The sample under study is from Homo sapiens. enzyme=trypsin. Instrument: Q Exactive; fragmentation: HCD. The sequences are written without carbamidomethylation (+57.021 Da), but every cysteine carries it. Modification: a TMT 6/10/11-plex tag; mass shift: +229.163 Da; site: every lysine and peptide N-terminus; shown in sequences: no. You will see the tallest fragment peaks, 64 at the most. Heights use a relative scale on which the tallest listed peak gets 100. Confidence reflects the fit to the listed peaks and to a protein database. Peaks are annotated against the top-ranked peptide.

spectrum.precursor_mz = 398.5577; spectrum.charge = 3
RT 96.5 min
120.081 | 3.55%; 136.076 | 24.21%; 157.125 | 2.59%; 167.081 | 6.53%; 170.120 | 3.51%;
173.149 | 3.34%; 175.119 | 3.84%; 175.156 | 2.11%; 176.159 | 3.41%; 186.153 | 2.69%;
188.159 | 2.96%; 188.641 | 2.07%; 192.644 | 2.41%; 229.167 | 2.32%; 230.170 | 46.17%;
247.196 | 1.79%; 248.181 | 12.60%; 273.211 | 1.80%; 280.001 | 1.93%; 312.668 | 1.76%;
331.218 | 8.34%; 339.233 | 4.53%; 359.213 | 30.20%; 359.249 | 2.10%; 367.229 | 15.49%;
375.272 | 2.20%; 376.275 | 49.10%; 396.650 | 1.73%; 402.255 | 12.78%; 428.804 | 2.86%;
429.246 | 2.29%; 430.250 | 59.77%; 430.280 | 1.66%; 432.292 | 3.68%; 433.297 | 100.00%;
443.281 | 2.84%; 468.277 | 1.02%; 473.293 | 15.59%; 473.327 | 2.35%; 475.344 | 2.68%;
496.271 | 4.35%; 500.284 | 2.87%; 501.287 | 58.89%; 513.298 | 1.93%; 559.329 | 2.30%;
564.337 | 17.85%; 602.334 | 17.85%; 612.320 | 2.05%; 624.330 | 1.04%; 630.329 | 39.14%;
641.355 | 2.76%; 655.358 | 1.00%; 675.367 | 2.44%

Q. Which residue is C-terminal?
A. That is lysine (K).

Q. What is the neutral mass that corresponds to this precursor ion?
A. The value is 1192.651 Da, the product of (m/z − 1.00728) and 3.

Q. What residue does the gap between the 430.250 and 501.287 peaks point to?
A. Subtraction gives 71.037, which matches the residue mass of alanine (A) (71.037).

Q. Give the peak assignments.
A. {"376.275": "y1 +K", "188.641": "y1(2+)", "433.297": "y2 +G", "564.337": "y3 +M", "359.213": "b1 +E", "430.250": "b2 +A", "501.287": "b3 +A", "630.329": "b4 +E", "359.249": "y1-17", "675.367": "y4-18", "612.320": "b4-18", "331.218": "a1", "402.255": "a2", "473.293": "a3", "602.334": "a4", "230.170": "intact tag"}

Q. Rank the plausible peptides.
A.
1. EAAEMGK, 99%